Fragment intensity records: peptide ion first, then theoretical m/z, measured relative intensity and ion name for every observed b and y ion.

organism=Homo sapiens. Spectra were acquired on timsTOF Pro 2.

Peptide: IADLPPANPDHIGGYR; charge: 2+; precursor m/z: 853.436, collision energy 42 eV
mz 1293.633 abund 40 = y12
mz 1254.648 abund 67 = b12
mz 1196.581 abund 23 = y11
mz 1028.491 abund 7 = y9
mz 914.448 abund 53 = y8
mz 817.395 abund 71 = y7
mz 678.382 abund 48 = b7
mz 452.225 abund 59 = y4
mz 413.239 abund 100 = b4
mz 300.155 abund 71 = b3

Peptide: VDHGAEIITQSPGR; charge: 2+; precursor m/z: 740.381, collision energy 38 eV
mz 1265.660 abund 26 = y12
mz 1151.569 abund 34 = b11
mz 1128.601 abund 37 = y11
mz 1071.579 abund 58 = y10
mz 1064.537 abund 36 = b10
mz 1000.542 abund 27 = y9
mz 936.479 abund 24 = b9
mz 871.500 abund 62 = y8
mz 835.431 abund 29 = b8
mz 758.416 abund 90 = y7
mz 722.347 abund 26 = b7
mz 645.331 abund 34 = y6
mz 609.263 abund 59 = b6
mz 544.284 abund 45 = y5
mz 480.220 abund 100 = b5
mz 416.225 abund 16 = y4
mz 409.183 abund 58 = b4
mz 352.162 abund 40 = b3
mz 329.193 abund 36 = y3

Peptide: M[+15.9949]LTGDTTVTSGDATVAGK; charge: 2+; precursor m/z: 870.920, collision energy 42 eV
mz 1379.665 abund 48 = y15
mz 1207.616 abund 37 = y13
mz 1106.569 abund 29 = y12
mz 1005.521 abund 15 = y11
mz 906.453 abund 59 = y10
mz 835.387 abund 39 = b8
mz 805.405 abund 35 = y9
mz 736.318 abund 36 = b7
mz 718.373 abund 28 = y8
mz 661.352 abund 63 = y7
mz 635.271 abund 46 = b6
mz 546.325 abund 21 = y6
mz 534.223 abund 23 = b5
mz 475.287 abund 100 = y5
mz 362.174 abund 40 = b3
mz 261.127 abund 63 = b2

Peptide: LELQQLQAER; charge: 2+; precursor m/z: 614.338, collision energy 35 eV
mz 1114.585 abund 29 = y9
mz 985.543 abund 33 = y8
mz 872.458 abund 67 = y7
mz 744.400 abund 100 = y6
mz 725.419 abund 26 = b6
mz 616.341 abund 62 = y5
mz 612.335 abund 45 = b5
mz 503.257 abund 61 = y4
mz 484.277 abund 33 = b4
mz 375.199 abund 35 = y3
mz 304.162 abund 66 = y2
mz 243.134 abund 57 = b2

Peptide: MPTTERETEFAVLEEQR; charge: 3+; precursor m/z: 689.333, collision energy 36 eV
mz 1293.578 abund 20 = b11
mz 1222.541 abund 28 = b10
mz 1120.563 abund 35 = y9
mz 1075.472 abund 34 = b9
mz 991.521 abund 26 = y8
mz 967.976 abund 77 = y16^2+
mz 946.441 abund 11 = b16^2+
mz 946.430 abund 22 = b8
mz 919.450 abund 44 = y15^2+
mz 868.926 abund 28 = y14^2+
mz 845.382 abund 30 = b7
mz 844.452 abund 37 = y7
mz 818.402 abund 49 = y13^2+
mz 773.415 abund 53 = y6
mz 753.369 abund 35 = b13^2+
mz 674.347 abund 60 = y5
mz 647.293 abund 67 = b11^2+
mz 611.774 abund 90 = b10^2+
mz 561.263 abund 100 = y4
mz 538.240 abund 47 = b9^2+
mz 432.220 abund 35 = y3
mz 387.211 abund 51 = y6^2+
mz 330.148 abund 38 = b3
mz 303.178 abund 57 = y2

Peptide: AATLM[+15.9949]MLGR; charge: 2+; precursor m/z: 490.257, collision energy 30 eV
mz 908.469 abund 89 = y8
mz 837.432 abund 100 = y7
mz 736.384 abund 32 = y6
mz 635.289 abund 81 = b6
mz 623.300 abund 82 = y5
mz 476.265 abund 56 = y4
mz 345.224 abund 11 = y3

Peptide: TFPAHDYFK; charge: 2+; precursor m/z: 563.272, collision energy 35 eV
mz 877.420 abund 55 = y7
mz 780.367 abund 53 = y6
mz 709.330 abund 100 = y5
mz 572.271 abund 69 = y4
mz 457.245 abund 61 = y3

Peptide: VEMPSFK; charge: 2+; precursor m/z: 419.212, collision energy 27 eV
mz 738.349 abund 40 = y6
mz 609.307 abund 100 = y5
mz 478.266 abund 43 = y4
mz 381.213 abund 44 = y3
mz 294.181 abund 45 = y2
mz 229.118 abund 44 = b2

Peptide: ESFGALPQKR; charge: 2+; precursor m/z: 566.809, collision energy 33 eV
mz 958.499 abund 55 = b9
mz 916.536 abund 46 = y8
mz 769.468 abund 48 = y7
mz 712.446 abund 71 = y6
mz 641.409 abund 49 = y5
mz 528.325 abund 60 = y4
mz 492.209 abund 100 = b5